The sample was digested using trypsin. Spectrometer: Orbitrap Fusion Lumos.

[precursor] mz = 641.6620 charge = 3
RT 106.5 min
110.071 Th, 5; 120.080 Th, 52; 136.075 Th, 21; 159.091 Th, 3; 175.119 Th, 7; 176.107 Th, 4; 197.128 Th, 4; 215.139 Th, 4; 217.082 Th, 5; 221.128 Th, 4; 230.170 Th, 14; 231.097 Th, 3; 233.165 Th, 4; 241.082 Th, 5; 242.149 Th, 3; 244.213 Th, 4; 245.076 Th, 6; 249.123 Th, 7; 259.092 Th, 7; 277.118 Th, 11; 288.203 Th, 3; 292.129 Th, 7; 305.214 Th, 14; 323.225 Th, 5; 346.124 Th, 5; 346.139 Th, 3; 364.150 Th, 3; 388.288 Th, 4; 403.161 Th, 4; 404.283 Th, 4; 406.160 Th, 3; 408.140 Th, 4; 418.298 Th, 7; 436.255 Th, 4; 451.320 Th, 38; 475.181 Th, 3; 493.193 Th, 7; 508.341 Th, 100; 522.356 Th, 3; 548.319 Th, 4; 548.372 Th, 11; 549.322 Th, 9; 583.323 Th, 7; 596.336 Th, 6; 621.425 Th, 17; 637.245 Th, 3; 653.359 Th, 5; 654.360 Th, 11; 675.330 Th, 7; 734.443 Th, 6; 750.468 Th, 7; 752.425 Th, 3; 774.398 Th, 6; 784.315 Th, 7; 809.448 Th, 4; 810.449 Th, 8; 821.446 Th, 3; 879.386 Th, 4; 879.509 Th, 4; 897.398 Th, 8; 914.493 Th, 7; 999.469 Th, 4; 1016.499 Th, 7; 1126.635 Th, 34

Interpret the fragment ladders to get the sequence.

The precursor appears at m/z 641.6620 with charge 3+; its neutral mass is 1921.964 Da.

y ions read from the C-terminal end; the starting point is water plus a proton (19.018):
y1 451.320: +432.302 = K(+304.21)
y2 508.341: +57.021 = G
y3 621.425: +113.084 = L/I
y4 750.468: +129.043 = E
y5 879.509: +129.041 = E
What remains between the final y ion and the whole peptide (MH+)? 1043.46 = a gap that this step does not resolve

b ladder as read from the N-terminus, with a proton (1.007) as the base:
b2 249.123: +248.116 = a gap consistent with F + T
b3 364.150: +115.027 = D
b4 493.193: +129.043 = E
b6 784.315: +291.122 = a gap consistent with Q + Y
b7 897.398: +113.083 = L/I

Between the cleavages of b 897.398 and y 879.509, by the precursor mass: 147.07 = F

Result: [gap 248.116]DE[gap 291.122]LFEELGK(tmtpro), incomplete where a mass is shown. L is written for L/I.

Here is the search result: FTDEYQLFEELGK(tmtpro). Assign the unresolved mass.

248.116: FT, 248.116 by calculation
291.122: YQ, 291.122 by calculation
Peptide mass: 1921.963 Da (calculated).

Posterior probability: 0.99
Peak annotations: 451.320: y(1); 508.341: y(2); 621.425: y(3); 750.468: y(4); 879.509: y(5); 249.123: b(2); 364.150: b(3); 493.193: b(4); 784.315: b(6); 897.398: b(7); 346.139: b(3)-H2O; 475.181: b(4)-H2O; 879.386: b(7)-H2O; 221.128: a(2); 217.082: int TD; 231.097: int EE-CO; 241.082: int EE-H2O; 242.149: int QL; 245.076: int DE; 259.092: int EE; 277.118: int FE; 292.129: int YQ; 346.124: int TDE; 406.160: int FEE; 408.140: int DEY; 120.080: F immonium; 136.075: Y immonium; 305.214: intact tag